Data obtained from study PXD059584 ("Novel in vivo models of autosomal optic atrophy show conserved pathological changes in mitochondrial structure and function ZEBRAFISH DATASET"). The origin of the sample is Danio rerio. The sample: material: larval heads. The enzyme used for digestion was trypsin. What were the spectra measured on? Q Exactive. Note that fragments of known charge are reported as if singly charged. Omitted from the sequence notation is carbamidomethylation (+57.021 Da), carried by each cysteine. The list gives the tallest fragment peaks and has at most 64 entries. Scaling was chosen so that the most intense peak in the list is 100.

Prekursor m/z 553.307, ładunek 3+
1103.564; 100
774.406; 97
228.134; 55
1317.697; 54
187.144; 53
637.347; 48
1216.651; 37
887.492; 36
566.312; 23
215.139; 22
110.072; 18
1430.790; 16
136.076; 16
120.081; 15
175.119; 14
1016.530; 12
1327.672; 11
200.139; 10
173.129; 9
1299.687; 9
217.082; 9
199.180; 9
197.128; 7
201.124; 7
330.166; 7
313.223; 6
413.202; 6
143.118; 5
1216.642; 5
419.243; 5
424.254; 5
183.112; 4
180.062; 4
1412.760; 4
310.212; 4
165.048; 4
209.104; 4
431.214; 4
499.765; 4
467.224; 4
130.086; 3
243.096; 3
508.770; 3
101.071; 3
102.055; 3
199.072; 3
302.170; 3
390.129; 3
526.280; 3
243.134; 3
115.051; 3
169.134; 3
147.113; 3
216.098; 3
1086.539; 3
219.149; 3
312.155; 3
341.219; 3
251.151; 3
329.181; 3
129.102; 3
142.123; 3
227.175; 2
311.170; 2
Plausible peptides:
1) GGLLTLSELHAFMLR	99%
Modifications: none; Molecular formula: C75H124N20O20S; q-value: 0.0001; Protein match: Hbae3 protein (hbae3, Q7ZYZ4); Position in protein: 80-94
Fragment annotation:
1103.564; 100 = y9
774.406; 97 = y6
228.134; 55 = b3
1317.697; 54 = y11
187.144; 53 = internal LT-CO
637.347; 48 = y5
1216.651; 37 = y10
887.492; 36 = y7
566.312; 23 = y4
215.139; 22 = internal LT
110.072; 18 = Imm-H
1430.790; 16 = y12
136.076; 16 = ?
120.081; 15 = Imm-F
175.119; 14 = y1
1016.530; 12 = y8
1327.672; 11 = ?
200.139; 10 = a3
173.129; 9 = internal LS-CO
1299.687; 9 = y11-H2O
217.082; 9 = internal SE
199.180; 9 = internal LL-CO
197.128; 7 = internal LT-H2O
201.124; 7 = internal LS
330.166; 7 = internal LSE
313.223; 6 = a4
413.202; 6 = ?
143.118; 5 = ?
1216.642; 5 = ?
419.243; 5 = y3
424.254; 5 = b5-H2O
183.112; 4 = internal LS-H2O
180.062; 4 = ?
1412.760; 4 = y12-H2O
310.212; 4 = ?
165.048; 4 = ?
209.104; 4 = internal HA
431.214; 4 = internal TLSE
499.765; 4 = y8-H2O²⁺
467.224; 4 = internal SELH
130.086; 3 = ?
243.096; 3 = ?
508.770; 3 = y8²⁺
101.071; 3 = ?
102.055; 3 = Imm-E
199.072; 3 = internal SE-H2O
302.170; 3 = internal TLS
390.129; 3 = ?
526.280; 3 = ?
243.134; 3 = internal EL
115.051; 3 = b2
169.134; 3 = ?
147.113; 3 = ?
216.098; 3 = ?
1086.539; 3 = y9-NH3
219.149; 3 = ?
312.155; 3 = internal LSE-H2O
341.219; 3 = b4
251.151; 3 = internal LH
329.181; 3 = ?
129.102; 3 = ?
142.123; 3 = ?
227.175; 2 = internal LL
311.170; 2 = ?